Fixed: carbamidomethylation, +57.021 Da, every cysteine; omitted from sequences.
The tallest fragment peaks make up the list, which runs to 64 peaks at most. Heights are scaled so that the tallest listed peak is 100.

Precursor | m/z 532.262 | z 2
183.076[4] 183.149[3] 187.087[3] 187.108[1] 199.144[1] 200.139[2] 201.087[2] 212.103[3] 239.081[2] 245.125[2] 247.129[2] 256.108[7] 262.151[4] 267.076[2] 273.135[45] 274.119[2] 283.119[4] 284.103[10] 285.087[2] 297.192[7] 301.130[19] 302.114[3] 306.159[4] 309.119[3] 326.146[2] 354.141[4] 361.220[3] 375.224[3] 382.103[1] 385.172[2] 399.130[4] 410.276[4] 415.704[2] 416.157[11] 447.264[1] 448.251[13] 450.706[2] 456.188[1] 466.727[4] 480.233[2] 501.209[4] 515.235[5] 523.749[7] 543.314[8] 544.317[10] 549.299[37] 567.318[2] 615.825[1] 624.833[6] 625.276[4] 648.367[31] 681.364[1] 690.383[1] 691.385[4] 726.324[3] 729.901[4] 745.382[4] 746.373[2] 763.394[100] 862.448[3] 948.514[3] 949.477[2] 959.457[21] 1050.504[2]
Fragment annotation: 262.151 y2+ | 361.220 y3+ | 448.251 y4+ | 549.299 y5+ | 648.367 y6+ | 763.394 y7+ | 949.477 y8+ | 301.130 b2+ | 416.157 b3+ | 245.125 y2-NH3+ | 745.382 y7-H2O+ | 746.373 y7-NH3+ | 466.727 y8-NH3++ | 283.119 b2-H2O+ | 284.103 b2-NH3+ | 399.130 b3-NH3+ | 273.135 a2+ | 523.749 precursor-NH3++ | 187.108 int SV | 274.119 int WD-CO | 302.114 int WD
Best hit: NWDVTSVSR - 99%
Matched intensity: 67%
Cleavages seen: 7 of 8
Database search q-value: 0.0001
Neutral mass: 1062.509 Da

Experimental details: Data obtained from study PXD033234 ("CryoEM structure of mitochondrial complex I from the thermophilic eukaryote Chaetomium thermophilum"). The sample under study is from Thermochaetoides thermophila. Recorded for this sample: material: purified mitochondrial complex I. The proteins were cleaved with trypsin. Acquired on Orbitrap Fusion Lumos with HCD.